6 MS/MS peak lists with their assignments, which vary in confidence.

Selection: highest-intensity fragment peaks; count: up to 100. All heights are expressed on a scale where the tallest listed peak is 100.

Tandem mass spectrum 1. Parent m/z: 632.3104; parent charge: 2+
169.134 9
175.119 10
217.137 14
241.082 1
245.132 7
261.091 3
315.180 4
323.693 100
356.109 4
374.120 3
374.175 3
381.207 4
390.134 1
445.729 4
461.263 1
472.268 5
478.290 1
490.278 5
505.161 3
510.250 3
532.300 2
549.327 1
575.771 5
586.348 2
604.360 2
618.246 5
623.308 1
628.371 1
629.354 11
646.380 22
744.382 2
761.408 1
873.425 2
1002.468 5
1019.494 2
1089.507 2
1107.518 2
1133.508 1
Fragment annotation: y(1) +R (175.12), y(3) +FR (478.29), y(4) +A (549.33), y(5) +P (646.38), y(5) 2+ (323.69), y(6) +D (761.41), y(6) 2+ (381.21), y(7) 2+ +E (445.73), y(8) +E (1019.49), y(8) 2+ (510.25), y(9) 2+ +M (575.77), b(2) +LM (245.13), b(3) +E (374.18), b(5) +ED (618.25), b(9) (1089.51), y(3)-NH3 (461.26), y(4)-NH3 (532.30), y(5)-NH3 (629.35), y(5)-NH3 2+ (315.18), y(6)-NH3 (744.38), y(7)-NH3 (873.43), y(8)-NH3 (1002.47), y(9)-NH3 (1133.51), a(2) (217.14), precursor-H2O 2+ (623.31), internal-ME (261.09), internal-EED-H2O (356.11), internal-EED (374.12), internal-MEE (390.13), internal-PAFR (472.27), internal-MEED (505.16)
Call: LMEEDPAFRR - 99%
Precursor mass error: -1.2 ppm
Intensity explained: 91%

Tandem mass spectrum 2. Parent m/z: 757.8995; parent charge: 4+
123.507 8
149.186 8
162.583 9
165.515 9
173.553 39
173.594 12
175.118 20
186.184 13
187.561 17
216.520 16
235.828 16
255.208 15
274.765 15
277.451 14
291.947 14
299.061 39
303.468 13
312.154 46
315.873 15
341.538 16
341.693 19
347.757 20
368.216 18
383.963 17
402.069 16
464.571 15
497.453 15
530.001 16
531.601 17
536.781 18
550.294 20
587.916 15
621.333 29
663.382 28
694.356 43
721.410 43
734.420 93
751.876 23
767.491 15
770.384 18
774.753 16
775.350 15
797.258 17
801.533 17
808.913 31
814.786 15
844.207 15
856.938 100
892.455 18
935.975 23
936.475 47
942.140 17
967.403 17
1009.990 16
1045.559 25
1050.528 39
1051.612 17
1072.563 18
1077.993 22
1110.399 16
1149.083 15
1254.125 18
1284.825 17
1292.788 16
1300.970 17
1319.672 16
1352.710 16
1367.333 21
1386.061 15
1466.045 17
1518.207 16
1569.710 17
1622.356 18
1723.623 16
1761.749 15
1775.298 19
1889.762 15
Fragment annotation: y(1) +R (175.12), y(6) (721.41), y(9) +VHD (1072.56), y(9) 2+ (536.78), y(12) 2+ +LSD (694.36), y(13) 2+ +D (751.88), y(15) 2+ +PL (856.94), y(16) 2+ +A (892.46), y(17) 2+ +S (935.98), b(8) (663.38), b(9) +A (734.42), b(12) +PVD (1045.56), internal-PVD (312.15), y(17) 2+ iso1 (936.48)
Call: LPAPAAAAAPVDLSAPLDLSDVHDFSVGRR - 90%
Precursor mass error: -2.9 ppm
Intensity explained: 33%

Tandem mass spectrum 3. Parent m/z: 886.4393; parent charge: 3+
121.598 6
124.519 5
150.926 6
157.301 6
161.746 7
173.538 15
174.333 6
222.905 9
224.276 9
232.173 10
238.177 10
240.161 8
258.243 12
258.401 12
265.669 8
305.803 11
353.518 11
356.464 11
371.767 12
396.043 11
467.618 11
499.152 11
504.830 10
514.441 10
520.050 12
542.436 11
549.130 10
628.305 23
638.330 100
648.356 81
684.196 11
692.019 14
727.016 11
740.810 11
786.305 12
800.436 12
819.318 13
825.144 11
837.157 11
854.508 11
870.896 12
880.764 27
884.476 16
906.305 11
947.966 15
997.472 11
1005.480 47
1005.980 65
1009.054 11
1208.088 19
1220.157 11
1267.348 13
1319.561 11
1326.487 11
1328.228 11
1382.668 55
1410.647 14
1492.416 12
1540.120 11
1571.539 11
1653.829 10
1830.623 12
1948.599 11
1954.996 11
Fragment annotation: y(6) (648.36), y(11) 2+ (638.33), b(8) (884.48), b(12) (1382.67), b(16) 2+ (947.97), b(17) 2+ +D (1005.48), precursor-NH3 3+ (880.76), b(17) 2+ iso1 (1005.98)
Call: SRDELVAIYGYDIRNEDAPPHAR - 60%

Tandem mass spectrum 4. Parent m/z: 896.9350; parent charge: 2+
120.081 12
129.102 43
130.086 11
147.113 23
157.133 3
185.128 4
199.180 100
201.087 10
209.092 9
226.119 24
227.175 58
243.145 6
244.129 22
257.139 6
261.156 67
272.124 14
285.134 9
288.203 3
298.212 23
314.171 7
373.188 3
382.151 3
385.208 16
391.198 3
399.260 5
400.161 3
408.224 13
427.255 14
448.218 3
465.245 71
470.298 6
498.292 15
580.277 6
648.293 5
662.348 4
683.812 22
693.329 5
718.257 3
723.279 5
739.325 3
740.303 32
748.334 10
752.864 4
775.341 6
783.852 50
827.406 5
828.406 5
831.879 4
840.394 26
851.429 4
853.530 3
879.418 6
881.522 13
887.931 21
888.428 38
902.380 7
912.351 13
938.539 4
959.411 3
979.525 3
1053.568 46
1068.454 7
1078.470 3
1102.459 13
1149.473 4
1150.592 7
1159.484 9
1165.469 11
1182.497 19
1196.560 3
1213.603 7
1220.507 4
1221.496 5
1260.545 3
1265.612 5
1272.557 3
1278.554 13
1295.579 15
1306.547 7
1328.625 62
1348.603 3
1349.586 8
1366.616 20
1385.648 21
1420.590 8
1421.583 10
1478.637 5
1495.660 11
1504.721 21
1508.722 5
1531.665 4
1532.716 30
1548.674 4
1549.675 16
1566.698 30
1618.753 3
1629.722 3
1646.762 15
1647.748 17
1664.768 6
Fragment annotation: y(2) +LR (288.20), y(6) (662.35), y(9) +GFI (979.53), y(11) +GN (1150.59), y(12) +D (1265.61), y(14) +DK (1508.72), y(15) 2+ +F (828.41), b(2) +HF (285.13), b(3) +D (400.16), b(15) (1618.75), b(3)-H2O (382.15), a(2) (257.14), precursor-H2O 2+ (887.93), precursor-NH3 2+ (888.43), imm. F (120.08)
Call: HFDKDGNGFISSAELR - 90%
Precursor mass error: +0.8 ppm
Intensity explained: 9%

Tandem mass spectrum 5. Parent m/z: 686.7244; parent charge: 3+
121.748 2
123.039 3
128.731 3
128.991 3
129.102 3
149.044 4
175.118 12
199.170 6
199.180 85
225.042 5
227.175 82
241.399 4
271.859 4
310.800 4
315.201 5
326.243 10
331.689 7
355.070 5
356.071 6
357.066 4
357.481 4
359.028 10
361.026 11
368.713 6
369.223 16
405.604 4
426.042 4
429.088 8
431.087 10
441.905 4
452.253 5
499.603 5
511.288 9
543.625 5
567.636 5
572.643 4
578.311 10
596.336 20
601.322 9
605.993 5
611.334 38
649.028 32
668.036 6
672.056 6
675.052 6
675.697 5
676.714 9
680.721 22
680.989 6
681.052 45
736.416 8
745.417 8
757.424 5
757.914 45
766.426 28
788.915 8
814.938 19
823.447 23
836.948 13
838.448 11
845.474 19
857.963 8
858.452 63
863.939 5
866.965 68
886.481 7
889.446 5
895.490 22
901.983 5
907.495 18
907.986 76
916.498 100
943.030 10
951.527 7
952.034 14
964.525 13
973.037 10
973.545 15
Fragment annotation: y(1) +R (175.12), y(3) +PP (369.22), y(7) (736.42), y(7) 2+ (368.71), y(12) 2+ (596.34), y(15) 2+ +PSR (766.43), y(16) 2+ +N (823.45), y(17) 2+ +S (866.97), y(17) 3+ (578.31), y(18) 2+ +V (916.50), y(18) 3+ (611.33), y(19) 2+ +I (973.04), y(19) 3+ (649.03), b(2) +II (227.18), b(3) +V (326.24), b(17) 2+ (845.47), y(6)-NH3 2+ (331.69), y(15)-H2O 2+ (757.42), y(15)-NH3 2+ (757.91), y(16)-NH3 2+ (814.94), y(17)-H2O 2+ (857.96), y(17)-NH3 2+ (858.45), y(18)-H2O 2+ (907.50), y(18)-NH3 2+ (907.99), y(19)-NH3 2+ (964.53), a(2) (199.18), precursor-H2O 3+ (680.72), precursor-NH3 3+ (681.05), y(19) 2+ iso1 (973.55)
Call: IIVSNPSRPLSSAGPGRPPR - 90%
Precursor mass error: +1.0 ppm
Intensity explained: 74%

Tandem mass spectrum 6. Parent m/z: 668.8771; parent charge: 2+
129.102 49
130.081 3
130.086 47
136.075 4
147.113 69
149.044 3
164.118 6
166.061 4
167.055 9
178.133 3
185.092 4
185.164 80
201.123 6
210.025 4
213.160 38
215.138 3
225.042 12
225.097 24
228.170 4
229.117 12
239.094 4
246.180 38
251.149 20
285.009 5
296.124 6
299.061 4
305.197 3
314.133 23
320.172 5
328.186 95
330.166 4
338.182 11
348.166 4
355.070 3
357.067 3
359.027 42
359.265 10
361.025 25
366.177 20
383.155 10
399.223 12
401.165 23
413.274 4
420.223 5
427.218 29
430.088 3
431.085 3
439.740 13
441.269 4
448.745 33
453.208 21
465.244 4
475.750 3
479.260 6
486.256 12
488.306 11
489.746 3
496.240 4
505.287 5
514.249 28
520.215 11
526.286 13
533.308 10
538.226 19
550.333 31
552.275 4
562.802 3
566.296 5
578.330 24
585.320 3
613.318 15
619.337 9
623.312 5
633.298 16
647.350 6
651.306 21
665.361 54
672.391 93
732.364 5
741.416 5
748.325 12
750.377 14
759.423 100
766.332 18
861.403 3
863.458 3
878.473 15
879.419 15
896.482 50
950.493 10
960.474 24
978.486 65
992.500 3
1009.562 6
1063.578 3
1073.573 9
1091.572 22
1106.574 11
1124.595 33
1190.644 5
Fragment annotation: y(1) +K (147.11), y(2) +V (246.18), y(3) +I (359.27), y(4) +E (488.31), y(6) +PS (672.39), y(7) +S (759.42), y(8) +H (896.48), y(8) 2+ (448.75), y(9) +L (1009.56), y(9) 2+ (505.29), y(10) +D (1124.60), y(10) 2+ (562.80), y(11) 2+ +I (619.34), b(2) +VI (213.16), b(3) +D (328.19), b(4) +L (441.27), b(5) +H (578.33), b(6) +S (665.36), b(9) +PSE (978.49), b(9) 2+ (489.75), b(10) +I (1091.57), b(11) +V (1190.64), y(1)-H2O (129.10), y(1)-NH3 (130.09), y(2)-H2O (228.17), y(7)-H2O (741.42), y(8)-H2O (878.47), y(8)-H2O 2+ (439.74), y(10)-H2O (1106.57), b(6)-H2O (647.35), b(9)-H2O (960.47), a(2) (185.16), a(4) (413.27), a(5) (550.33), a(9) (950.49), a(10) (1063.58), internal-SP (185.09), internal-ID-CO (201.12), internal-HS (225.10), internal-ID (229.12), internal-LH (251.15), internal-PSE-H2O (296.12), internal-PSE (314.13), internal-LHS-H2O (320.17), internal-SEI (330.17), internal-LHS (338.18), internal-DLH (366.18), internal-SPSE (401.17), internal-PSEI (427.22), internal-DLHS (453.21), internal-IDLH (479.26), internal-PSEIV (526.29)
Call: VIDLHSPSEIVK - 99%
Precursor mass error: -0.1 ppm
Intensity explained: 75%

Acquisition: The proteins had been digested by trypsin. Instrument | Orbitrap Fusion.